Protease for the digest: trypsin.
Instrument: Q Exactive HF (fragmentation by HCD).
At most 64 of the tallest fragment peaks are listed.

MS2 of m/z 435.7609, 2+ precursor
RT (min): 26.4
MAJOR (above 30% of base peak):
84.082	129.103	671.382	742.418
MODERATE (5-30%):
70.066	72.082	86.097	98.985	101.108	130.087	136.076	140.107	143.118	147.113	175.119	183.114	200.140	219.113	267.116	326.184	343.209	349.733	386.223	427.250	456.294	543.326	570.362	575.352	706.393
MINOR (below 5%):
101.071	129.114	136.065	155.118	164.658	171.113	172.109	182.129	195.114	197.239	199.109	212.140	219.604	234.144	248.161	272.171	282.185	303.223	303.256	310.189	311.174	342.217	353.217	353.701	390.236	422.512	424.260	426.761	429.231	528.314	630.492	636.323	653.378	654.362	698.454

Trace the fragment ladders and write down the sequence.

Precursor: m/z 435.7609; charge: 2+; neutral mass: 869.507 Da.

y series | from C-terminus | start H2O + H+ (19.018):
y1 175.119: +156.101 = R
y3 343.209: +168.090 = maybe A + P; order not shown
y4 456.294: +113.085 = L/I
y5 543.326: +87.032 = S
y6 671.382: +128.056 = Q
y7 742.418: +71.036 = A
Spacing between the final y ion and MH+: 128.10 = K

b series (read from the N-terminus; start 1.007, a proton):
b2 200.140: +199.133 = maybe A + K; order not shown
b ion 528.314: +328.174 = an unresolved gap
Step from the final b ion to the whole peptide (MH+ - H2O): 324.19 = an unresolved gap

Combined: KAQSL[168.090]R. These steps give only the mass of each gap. Read L as L or I.

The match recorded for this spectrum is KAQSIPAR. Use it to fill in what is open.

PA weighs 168.090, for the gap of 168.090.
Whole peptide: calculated 869.508 Da, measured 869.507.

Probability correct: 0.99
Interpreted peaks: 70.066 (immonium P), 84.082 (immonium K-NH3), 86.097 (immonium L/I), 101.071 (immonium Q), 101.108 (a1), 129.114 (immonium R), 175.119 (y1), 182.129 (b2-H2O), 183.114 (b2-NH3), 200.140 (b2), 310.189 (b3-H2O), 311.174 (b3-NH3), 326.184 (y3-NH3), 343.209 (y3), 426.761 (p-H2O++), 427.250 (p-NH3++), 456.294 (y4), 528.314 (b5), 543.326 (y5), 653.378 (y6-H2O), 654.362 (y6-NH3), 671.382 (y6), 742.418 (y7)